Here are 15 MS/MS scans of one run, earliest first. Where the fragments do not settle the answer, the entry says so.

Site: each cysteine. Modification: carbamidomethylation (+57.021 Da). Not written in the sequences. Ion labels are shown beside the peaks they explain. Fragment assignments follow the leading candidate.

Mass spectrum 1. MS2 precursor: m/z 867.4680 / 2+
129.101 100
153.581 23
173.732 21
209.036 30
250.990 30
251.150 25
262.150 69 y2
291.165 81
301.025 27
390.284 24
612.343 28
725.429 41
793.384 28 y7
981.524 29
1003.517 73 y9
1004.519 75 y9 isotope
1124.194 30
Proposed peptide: KIHSYVPITAPFDSR picked at isotope +3
Confidence: possible

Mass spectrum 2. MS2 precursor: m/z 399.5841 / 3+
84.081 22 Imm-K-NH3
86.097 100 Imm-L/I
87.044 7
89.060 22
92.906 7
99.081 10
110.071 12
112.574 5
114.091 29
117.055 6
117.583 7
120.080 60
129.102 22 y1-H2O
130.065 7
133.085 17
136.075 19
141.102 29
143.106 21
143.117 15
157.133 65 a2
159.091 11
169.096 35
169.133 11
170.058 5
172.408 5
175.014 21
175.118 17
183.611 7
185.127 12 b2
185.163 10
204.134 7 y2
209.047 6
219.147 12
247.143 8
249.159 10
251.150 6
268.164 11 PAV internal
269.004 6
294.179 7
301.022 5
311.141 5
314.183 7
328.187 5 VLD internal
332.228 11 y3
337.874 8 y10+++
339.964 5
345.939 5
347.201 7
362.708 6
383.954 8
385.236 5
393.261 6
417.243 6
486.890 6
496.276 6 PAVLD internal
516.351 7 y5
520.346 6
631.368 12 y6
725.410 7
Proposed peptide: ALPAVLDALKGK picked at isotope +1
Confidence: possible

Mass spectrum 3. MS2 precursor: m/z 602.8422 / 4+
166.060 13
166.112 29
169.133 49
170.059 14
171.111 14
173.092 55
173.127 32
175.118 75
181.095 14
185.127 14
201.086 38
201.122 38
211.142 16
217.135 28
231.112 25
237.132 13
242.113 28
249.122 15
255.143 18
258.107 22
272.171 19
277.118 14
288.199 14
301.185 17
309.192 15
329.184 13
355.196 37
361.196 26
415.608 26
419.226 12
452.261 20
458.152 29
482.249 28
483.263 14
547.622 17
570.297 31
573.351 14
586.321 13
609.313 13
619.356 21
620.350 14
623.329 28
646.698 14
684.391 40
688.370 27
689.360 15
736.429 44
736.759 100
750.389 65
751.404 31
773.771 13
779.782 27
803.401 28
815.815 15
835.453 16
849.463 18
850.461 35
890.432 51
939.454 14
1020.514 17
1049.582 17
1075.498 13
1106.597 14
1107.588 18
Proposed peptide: no peptide assigned

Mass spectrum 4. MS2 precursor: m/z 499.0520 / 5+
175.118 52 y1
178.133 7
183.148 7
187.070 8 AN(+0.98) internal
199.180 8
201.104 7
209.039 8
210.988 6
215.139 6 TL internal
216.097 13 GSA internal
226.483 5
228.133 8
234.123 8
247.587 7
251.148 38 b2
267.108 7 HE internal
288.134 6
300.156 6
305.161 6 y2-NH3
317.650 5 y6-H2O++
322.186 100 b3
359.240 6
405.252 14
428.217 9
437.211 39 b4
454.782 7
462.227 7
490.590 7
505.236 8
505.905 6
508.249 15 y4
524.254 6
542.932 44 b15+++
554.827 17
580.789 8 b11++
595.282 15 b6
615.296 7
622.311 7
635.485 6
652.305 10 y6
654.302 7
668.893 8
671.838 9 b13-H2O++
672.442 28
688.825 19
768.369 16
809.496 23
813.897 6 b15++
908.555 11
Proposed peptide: LHAN(+0.98)GTLHSLDVTHELVGSADFR picked at isotope +1
Confidence: probable
Monoisotopic mass: 2489.2299 Da | Backbone bonds with an ion: 9 of 22

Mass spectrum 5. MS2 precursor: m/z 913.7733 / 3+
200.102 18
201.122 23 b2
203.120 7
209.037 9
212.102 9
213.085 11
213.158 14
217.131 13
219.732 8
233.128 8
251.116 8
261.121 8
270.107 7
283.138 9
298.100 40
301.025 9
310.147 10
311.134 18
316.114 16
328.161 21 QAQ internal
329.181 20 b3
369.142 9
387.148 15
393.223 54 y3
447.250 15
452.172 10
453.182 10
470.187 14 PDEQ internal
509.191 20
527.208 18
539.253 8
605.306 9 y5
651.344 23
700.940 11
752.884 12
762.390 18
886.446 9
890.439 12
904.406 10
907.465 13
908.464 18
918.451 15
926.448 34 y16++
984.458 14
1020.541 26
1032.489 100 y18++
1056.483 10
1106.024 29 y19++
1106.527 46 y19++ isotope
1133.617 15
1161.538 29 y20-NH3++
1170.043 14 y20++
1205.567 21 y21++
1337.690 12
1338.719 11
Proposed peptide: TVQAQFPDEQSTAGEFLRQPDAFR picked at isotope +1
Confidence: probable
Monoisotopic mass: 2737.3096 Da | Backbone bonds with an ion: 8 of 23

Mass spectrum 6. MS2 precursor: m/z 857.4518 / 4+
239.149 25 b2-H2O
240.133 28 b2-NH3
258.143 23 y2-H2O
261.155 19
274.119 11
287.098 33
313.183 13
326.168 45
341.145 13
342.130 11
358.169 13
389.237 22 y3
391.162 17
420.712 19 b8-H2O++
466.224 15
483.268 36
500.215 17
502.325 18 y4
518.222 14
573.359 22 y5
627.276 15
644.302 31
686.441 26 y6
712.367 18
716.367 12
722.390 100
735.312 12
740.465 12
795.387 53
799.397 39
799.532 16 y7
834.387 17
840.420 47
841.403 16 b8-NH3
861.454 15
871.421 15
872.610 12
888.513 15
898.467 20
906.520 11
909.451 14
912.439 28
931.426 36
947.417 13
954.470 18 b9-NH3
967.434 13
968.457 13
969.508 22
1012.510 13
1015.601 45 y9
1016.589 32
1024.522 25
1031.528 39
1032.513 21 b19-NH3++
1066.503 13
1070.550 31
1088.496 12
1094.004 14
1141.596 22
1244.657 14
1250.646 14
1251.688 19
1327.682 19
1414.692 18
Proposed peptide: QKACELAGIYVDDHKLPAATTQSELLALIEK picked at isotope +1
Confidence: possible

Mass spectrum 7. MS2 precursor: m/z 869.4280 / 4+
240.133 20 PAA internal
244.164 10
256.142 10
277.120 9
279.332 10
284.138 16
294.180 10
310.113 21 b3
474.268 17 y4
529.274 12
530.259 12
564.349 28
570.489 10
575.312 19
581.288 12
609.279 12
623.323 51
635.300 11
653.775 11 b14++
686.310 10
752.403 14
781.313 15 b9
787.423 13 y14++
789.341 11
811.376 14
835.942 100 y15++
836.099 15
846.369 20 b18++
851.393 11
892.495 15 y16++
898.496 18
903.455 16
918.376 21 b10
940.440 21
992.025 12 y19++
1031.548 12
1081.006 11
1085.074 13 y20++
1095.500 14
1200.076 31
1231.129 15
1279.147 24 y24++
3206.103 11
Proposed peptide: N(+0.98)GHGGGTAQHPGFSWGAAIPAAITPEFVRDEVAR
Confidence: probable
Monoisotopic mass: 3473.6865 Da | Backbone bonds with an ion: 9 of 33

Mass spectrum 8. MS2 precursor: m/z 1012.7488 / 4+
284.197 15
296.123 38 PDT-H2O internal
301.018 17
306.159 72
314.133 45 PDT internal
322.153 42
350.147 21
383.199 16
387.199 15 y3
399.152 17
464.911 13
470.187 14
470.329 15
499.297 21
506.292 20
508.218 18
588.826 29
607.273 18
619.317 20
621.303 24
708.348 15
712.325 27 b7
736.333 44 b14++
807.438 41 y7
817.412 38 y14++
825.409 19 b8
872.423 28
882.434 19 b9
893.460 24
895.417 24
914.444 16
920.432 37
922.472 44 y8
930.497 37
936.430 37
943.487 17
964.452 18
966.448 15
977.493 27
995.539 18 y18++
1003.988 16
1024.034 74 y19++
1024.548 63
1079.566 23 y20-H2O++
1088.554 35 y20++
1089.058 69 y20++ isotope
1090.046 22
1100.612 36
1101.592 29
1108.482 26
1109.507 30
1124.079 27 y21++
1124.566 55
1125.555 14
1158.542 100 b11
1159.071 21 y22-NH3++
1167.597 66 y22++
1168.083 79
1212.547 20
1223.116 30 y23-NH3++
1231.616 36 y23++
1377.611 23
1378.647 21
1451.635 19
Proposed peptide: SGTVHTELGEFPDTLQSAEGASVVVMIRPDDIHAVPDR picked at isotope +2
Confidence: probable
Monoisotopic mass: 4044.9851 Da | Backbone bonds with an ion: 15 of 37

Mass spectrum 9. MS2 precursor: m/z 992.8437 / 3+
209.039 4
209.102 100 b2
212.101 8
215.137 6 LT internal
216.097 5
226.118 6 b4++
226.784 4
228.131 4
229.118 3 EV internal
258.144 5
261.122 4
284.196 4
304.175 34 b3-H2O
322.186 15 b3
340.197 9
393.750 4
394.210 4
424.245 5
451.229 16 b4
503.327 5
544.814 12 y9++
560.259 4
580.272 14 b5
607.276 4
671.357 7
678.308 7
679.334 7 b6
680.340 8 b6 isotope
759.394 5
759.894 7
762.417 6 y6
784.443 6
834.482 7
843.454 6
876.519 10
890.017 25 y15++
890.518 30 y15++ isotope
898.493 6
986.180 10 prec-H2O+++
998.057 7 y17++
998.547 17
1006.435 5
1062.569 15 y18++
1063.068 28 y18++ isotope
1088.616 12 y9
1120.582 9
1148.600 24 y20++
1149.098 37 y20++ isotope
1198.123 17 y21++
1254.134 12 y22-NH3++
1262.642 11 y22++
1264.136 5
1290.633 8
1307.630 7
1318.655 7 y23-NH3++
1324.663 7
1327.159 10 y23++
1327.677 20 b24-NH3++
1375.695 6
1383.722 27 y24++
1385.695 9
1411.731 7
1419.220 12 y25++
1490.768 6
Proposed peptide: HALEEVGDETDIVLIHDAVRPFLTER picked at isotope +2
Confidence: probable
Monoisotopic mass: 2973.5196 Da | Backbone bonds with an ion: 11 of 25

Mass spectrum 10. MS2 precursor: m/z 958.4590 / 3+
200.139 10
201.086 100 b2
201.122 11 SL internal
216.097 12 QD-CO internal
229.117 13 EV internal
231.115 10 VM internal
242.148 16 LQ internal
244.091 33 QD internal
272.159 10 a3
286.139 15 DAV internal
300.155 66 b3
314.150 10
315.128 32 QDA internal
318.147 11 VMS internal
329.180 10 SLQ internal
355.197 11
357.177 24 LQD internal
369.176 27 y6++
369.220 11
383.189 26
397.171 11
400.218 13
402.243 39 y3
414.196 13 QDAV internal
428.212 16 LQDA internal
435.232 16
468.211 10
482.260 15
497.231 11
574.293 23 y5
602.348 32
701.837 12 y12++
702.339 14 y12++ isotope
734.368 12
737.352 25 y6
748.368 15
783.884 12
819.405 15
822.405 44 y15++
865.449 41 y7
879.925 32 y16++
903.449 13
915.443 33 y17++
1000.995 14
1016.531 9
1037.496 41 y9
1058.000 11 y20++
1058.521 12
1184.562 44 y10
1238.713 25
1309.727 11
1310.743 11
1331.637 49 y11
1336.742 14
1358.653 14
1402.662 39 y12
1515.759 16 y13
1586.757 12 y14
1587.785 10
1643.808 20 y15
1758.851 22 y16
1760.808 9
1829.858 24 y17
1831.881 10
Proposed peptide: AEVMSLQDAVAN(+0.98)GALAFFGDKYGDQVR
Confidence: confident
Monoisotopic mass: 2872.3702 Da | Backbone bonds with an ion: 16 of 26

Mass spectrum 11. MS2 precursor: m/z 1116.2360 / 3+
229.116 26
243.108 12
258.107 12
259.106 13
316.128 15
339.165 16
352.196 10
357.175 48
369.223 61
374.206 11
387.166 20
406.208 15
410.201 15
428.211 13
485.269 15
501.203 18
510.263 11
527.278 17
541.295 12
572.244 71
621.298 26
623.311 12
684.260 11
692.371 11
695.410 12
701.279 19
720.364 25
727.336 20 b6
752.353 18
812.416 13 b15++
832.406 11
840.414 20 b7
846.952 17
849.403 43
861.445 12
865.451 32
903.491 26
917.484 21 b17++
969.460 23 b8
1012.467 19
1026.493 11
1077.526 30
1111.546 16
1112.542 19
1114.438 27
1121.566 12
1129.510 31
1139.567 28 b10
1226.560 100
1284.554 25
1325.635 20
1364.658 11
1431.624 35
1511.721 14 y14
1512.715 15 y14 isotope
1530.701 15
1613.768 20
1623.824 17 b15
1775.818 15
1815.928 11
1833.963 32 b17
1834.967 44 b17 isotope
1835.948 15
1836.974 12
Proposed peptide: EAIEFHLEGLKADGLPIPPPNSQVEYVDVPA picked at isotope +2
Confidence: probable
Monoisotopic mass: 3343.6976 Da | Backbone bonds with an ion: 6 of 30

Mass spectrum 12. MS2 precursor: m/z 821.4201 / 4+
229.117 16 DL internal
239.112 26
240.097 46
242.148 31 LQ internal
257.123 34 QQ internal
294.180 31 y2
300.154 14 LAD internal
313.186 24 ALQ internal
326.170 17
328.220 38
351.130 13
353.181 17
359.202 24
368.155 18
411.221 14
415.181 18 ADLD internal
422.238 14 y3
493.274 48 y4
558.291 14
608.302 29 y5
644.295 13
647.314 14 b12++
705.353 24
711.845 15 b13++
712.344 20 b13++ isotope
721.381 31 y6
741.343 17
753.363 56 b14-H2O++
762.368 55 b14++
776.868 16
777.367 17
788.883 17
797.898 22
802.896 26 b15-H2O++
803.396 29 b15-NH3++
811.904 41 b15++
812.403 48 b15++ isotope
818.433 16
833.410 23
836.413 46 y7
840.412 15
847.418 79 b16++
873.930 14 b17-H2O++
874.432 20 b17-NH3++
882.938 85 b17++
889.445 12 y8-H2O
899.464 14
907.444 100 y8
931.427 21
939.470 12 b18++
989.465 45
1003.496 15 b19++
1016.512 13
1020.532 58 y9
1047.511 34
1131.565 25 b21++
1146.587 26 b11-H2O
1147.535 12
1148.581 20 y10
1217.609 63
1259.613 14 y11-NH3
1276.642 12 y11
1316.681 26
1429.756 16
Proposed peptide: VLKESQDVGHAEETVAALQQQLADLDAQFK picked at isotope +1
Confidence: confident
Monoisotopic mass: 3280.6575 Da | Backbone bonds with an ion: 17 of 29

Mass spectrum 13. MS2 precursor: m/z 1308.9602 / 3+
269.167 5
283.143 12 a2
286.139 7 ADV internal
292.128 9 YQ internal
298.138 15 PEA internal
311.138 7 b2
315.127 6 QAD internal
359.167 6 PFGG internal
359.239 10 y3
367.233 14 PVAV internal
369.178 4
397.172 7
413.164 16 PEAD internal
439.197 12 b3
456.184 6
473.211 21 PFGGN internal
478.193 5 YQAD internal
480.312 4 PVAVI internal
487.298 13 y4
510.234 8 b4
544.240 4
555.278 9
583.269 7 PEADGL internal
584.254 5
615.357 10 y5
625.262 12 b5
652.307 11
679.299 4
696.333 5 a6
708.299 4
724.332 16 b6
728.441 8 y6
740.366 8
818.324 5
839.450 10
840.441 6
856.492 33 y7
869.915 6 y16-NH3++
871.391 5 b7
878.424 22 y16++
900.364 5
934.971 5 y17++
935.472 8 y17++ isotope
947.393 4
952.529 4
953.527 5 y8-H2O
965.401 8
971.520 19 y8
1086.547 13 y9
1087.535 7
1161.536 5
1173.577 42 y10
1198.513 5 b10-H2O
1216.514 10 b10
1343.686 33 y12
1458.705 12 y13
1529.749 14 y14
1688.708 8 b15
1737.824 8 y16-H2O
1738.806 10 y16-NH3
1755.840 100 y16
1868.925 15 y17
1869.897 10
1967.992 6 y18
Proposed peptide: FYQADVFTDEPFGGNPVAVIPEADGLSDDQLQQIAR picked at isotope +2
Confidence: confident
Monoisotopic mass: 3921.8697 Da | Backbone bonds with an ion: 22 of 35

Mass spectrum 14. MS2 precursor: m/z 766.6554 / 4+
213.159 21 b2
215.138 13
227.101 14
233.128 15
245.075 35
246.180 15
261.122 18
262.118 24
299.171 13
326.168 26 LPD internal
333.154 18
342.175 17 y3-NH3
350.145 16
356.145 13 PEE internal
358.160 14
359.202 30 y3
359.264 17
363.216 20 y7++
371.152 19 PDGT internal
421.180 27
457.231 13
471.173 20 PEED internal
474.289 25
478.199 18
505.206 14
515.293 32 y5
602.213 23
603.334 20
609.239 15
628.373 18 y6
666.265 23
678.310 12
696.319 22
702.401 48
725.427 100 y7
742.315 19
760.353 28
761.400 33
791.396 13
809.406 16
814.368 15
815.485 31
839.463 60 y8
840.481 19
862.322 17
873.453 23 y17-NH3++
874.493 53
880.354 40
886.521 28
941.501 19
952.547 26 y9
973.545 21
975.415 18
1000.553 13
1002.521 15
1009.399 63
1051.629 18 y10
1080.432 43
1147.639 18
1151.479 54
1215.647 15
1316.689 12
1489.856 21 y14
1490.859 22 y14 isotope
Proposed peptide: VLPEEDM(+15.99)PYLPDGTPVEIVLNPLGVPSR picked at isotope +1
Confidence: likely

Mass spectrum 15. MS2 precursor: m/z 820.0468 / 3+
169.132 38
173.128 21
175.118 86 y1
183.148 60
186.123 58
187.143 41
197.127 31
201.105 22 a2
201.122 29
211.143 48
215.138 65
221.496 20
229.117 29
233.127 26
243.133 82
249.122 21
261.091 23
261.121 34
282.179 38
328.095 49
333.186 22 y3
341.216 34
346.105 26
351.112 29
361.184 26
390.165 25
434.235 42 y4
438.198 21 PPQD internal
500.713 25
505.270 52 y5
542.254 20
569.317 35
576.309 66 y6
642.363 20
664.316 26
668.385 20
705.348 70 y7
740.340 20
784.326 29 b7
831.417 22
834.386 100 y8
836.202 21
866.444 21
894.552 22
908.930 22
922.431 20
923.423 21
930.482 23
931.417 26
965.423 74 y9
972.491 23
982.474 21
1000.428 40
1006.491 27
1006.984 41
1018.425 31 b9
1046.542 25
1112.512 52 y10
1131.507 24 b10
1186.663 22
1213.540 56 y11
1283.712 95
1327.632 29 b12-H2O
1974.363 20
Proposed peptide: MPPQDSQFSLLTFMEEAATSAR picked at isotope +1
Confidence: confident
Monoisotopic mass: 2456.1352 Da | Backbone bonds with an ion: 13 of 21

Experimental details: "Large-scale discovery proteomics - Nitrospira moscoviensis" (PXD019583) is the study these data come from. Sample: Nitrospira moscoviensis. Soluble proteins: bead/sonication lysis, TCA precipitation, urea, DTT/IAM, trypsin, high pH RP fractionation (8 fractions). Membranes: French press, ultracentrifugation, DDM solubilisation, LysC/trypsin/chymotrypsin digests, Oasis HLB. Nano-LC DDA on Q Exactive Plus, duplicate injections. The sample: run type: fraction series; strain: M-1; genome: NZ_CP011801.1; material: cells; medium: NOB mineral salts medium with nitrite; setting: membrane bioreactor, steady state; extract: soluble protein fraction, high pH reversed-phase fractionated; fraction: high pH fraction 6. The digestion used trypsin.